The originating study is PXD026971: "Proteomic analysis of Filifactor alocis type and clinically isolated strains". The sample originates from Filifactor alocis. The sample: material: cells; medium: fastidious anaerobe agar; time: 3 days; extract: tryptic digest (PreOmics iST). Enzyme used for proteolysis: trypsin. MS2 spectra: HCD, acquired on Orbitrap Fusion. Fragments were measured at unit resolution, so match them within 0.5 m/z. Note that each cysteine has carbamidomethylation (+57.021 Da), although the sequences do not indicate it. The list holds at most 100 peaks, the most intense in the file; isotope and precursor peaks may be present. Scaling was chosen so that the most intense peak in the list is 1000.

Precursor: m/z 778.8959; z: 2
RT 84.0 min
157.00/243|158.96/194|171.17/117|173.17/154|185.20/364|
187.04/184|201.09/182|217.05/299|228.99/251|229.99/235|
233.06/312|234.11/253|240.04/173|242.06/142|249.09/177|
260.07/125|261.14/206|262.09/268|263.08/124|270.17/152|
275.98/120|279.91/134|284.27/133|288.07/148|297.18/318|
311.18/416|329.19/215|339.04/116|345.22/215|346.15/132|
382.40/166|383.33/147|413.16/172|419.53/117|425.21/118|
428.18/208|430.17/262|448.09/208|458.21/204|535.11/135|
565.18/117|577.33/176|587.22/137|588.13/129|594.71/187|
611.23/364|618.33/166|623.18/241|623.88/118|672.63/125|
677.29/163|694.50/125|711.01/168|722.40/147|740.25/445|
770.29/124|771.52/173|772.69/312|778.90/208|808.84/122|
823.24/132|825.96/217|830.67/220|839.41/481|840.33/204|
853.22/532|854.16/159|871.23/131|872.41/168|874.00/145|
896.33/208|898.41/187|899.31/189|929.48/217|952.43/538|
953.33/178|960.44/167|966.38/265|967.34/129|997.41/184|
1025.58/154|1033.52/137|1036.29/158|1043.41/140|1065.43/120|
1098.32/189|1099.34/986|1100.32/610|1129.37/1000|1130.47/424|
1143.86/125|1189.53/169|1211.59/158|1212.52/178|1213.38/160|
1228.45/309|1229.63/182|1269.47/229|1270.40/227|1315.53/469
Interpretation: AGLSVYLLEYGEDK
How sure: 99%
Competing matches: -
Mods: none
Chemical formula: C71H109N15O24
Theoretical neutral mass: 1555.7770 Da
Precursor error: +0.2 ppm
Explained intensity: 26%
Backbone bonds with an ion: 9 of 13
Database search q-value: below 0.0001
Protein match: Glycoside-hydrolase family GH114 TIM-barrel domain-containing protein (HMPREF0389_00924, D6GQE9)
Species: Filifactor alocis
Neutral mass: 1555.777 Da
Order not fixed by the main ion series: A1-L3, G11-E12, D13-K14
Ion assignments:
262.09,y2
448.09,y4
611.23,y5
740.25,y6
853.22,y7
966.38,y8
1129.37,y9
565.18,y9++
1228.45,y10
1315.53,y11
242.06,b3
329.19,b4
428.18,b5
311.18,b4-H2O
854.16,y7 isotope
967.34,y8 isotope
1130.47,y9 isotope
1229.63,y10 isotope